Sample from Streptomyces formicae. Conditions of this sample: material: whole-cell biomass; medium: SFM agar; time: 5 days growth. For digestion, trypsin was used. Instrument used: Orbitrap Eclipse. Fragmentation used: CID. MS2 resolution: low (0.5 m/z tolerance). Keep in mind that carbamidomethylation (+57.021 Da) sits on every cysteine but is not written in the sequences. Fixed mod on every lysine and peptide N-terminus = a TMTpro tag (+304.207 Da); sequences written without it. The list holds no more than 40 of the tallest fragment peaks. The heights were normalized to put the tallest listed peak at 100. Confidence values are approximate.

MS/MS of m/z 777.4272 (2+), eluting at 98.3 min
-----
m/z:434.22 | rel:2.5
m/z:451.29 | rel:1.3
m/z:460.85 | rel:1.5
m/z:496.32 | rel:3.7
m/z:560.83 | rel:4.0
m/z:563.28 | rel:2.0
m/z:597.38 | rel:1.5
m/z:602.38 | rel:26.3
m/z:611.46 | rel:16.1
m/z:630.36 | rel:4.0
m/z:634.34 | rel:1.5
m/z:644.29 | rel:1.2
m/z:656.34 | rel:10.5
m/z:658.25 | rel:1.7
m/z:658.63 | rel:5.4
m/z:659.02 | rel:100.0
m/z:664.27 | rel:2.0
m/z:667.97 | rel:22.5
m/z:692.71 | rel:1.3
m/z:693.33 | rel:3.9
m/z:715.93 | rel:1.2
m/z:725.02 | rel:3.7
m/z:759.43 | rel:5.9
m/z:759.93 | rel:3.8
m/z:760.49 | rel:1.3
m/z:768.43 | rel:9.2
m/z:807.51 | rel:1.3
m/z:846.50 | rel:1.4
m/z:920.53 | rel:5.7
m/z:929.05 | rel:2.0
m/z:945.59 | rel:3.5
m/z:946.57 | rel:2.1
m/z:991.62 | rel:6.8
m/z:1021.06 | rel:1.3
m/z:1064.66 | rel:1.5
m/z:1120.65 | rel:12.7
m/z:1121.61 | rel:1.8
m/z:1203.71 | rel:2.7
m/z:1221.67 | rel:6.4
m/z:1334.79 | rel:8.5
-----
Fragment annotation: 1120.65 [b7], 768.43 [precursor-H2O++], 1334.79 [b9], 991.62 [b6], 1221.67 [b8], 920.53 [b5], 1203.71 [b8-H2O], 434.22 [y4], 563.28 [y5], 1121.61 [b7 isotope], 807.51 [b4]
Peptide matches:
#1 FLNQLAETINS (confidence 99%)
Mods: only the fixed ones
Molecular formula: C63[13C]7H113N15[15N]2O22
Share of listed intensity explained: 20%
Bond coverage: 6 of 10
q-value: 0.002
Protein: Putative small membrane protein (KY5_2746c, A0A291Q8L5)
Residues: 51-61
Species: Streptomyces formicae
Precursor neutral mass: 1552.840 Da
Termini: one end was not made by the enzyme